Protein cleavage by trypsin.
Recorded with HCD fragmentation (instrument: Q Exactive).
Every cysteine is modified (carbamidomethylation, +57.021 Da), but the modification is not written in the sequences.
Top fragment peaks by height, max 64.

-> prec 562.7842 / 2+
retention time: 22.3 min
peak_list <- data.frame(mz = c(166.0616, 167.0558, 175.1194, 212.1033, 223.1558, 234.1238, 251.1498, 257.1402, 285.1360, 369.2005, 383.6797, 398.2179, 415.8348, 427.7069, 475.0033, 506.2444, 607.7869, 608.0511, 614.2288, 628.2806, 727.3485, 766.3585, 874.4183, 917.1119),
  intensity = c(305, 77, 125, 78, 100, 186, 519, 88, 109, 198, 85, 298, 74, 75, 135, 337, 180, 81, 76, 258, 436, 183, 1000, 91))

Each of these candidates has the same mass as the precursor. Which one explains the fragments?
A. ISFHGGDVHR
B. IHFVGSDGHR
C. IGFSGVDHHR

B fits best. Matched b and y ions stand at 2 for A, 8 for B and 2 for C.

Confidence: very strong, 99%
Interpreted peaks: 874.4183 (y8), 251.1498 (b2), 727.3485 (y7), 506.2444 (y9²⁺), 398.2179 (b3), 628.2806 (y6), 369.2005 (y3), 175.1194 (y1), 285.1360 (internal HF), 223.1558 (a2), 257.1402 (internal HF-CO)